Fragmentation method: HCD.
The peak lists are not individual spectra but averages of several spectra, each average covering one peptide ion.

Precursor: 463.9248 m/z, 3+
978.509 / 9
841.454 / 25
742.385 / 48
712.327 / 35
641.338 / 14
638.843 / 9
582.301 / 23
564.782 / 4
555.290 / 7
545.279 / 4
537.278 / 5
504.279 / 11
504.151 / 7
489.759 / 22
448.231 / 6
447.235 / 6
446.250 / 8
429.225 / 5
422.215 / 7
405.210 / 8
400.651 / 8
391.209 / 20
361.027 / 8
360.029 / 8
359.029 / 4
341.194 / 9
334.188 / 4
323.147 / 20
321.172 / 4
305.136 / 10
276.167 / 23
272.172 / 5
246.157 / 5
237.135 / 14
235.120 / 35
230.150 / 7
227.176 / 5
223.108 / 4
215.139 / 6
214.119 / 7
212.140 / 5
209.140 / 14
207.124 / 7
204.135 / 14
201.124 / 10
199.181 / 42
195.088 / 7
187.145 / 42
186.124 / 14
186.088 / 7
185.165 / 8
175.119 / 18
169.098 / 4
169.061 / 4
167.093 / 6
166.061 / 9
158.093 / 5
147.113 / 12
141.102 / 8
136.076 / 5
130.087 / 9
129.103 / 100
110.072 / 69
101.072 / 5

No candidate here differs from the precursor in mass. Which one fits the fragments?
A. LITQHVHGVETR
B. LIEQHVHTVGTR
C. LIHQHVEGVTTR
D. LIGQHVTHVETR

D
Counting the matched b and y ions gives 7 for A, 7 for B, 6 for C and 13 for D.

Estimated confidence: very high, 99%
Assigned peaks:
* 110.07 = imm. H
* 742.39 = y6
* 199.18 = a2
* 841.45 = y7
* 582.30 = y10^2
* 276.17 = y2
* 489.76 = y8^2
* 323.15 = int(GQH)
* 175.12 = y1
* 641.34 = y5
* 504.28 = y4
* 978.51 = y8
* 638.84 = y11^2
* 405.21 = y3
* 422.22 = int(GQHV)
* 101.07 = imm. Q
* 227.18 = b2
* 158.09 = y1-17
* 545.28 = y9-17^2
* 321.17 = y5^2